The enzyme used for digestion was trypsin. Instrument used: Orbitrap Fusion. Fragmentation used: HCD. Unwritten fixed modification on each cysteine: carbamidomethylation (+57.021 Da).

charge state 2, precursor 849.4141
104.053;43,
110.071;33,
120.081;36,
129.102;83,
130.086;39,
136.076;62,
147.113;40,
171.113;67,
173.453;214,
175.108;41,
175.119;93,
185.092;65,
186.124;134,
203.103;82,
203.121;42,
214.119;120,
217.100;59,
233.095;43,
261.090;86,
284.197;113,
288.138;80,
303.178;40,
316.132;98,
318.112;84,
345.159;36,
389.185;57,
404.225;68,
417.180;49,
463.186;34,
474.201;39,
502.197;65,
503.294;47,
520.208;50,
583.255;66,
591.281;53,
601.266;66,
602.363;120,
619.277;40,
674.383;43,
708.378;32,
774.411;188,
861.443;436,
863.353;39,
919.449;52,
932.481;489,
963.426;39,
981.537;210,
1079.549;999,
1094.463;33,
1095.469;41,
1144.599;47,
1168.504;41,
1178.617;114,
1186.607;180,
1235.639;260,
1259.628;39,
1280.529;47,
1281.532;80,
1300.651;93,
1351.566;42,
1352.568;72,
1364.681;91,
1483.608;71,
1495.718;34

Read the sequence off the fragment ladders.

The 2+ precursor at m/z 849.4141 corresponds to a neutral mass of 1696.814 Da.

The y-ion series, read from the C-terminus, with a start of 19.018 (water plus a proton):
y1 175.119: +156.101 = R
y ion 303.178: +128.059 = possibly Q, or A + G
y ion 404.225: +101.047 = T
y ion 503.294: +99.069 = V
y ion 602.363: +99.069 = V
y ion 774.411: +172.048 = possibly D + G
y ion 861.443: +87.032 = S
y ion 932.481: +71.038 = A
y ion 1079.549: +147.068 = F
y ion 1178.617: +99.068 = V
y ion 1235.639: +57.022 = G
y ion 1364.681: +129.042 = E
y ion 1495.718: +131.037 = M
Last y -> MH+ (whole peptide): 202.10 = possibly T + T

b series read N-terminus first; origin at a proton (1.007):
b2 203.103: +202.096 = possibly A + M, or T + T
b4 463.186: +260.083 = possibly E + M
b5 520.208: +57.022 = G
b6 619.277: +99.069 = V

The steps fix [gap 202.096]MEGVFAS[gap 172.048]VVT[gap 128.059]R, where a mass stands for residues that they leave open.

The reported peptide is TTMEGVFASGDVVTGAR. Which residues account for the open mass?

- TT: calculated 202.095, observed 202.096
- GD: calculated 172.048, observed 172.048
- GA: calculated 128.059, observed 128.059
Peptide mass: 1696.809 Da (calculated).

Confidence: 0.99
Interpreted peaks: 104.053 -> M immonium | 120.081 -> F immonium | 175.108 -> a2 | 175.119 -> y1 | 185.092 -> b2-H2O | 203.103 -> b2 | 233.095 -> int TM | 261.090 -> int ME | 303.178 -> y3 | 316.132 -> b3-H2O | 318.112 -> int MEG | 404.225 -> y4 | 417.180 -> int MEGV | 463.186 -> b4 | 502.197 -> b5-H2O | 503.294 -> y5 | 520.208 -> b5 | 591.281 -> a6 | 601.266 -> b6-H2O | 602.363 -> y6 | 619.277 -> b6 | 774.411 -> y8 | 861.443 -> y9 | 932.481 -> y10 | 963.426 -> b10-H2O | 1079.549 -> y11 | 1178.617 -> y12 | 1235.639 -> y13 | 1364.681 -> y14 | 1495.718 -> y15
Further peaks fit a co-eluting peptide: AVLINPAVNASETLER [z=2] - 171.113 -> b2 | 284.197 -> b3 | 919.449 -> y8 | 1186.607 -> y11 | 1300.651 -> y12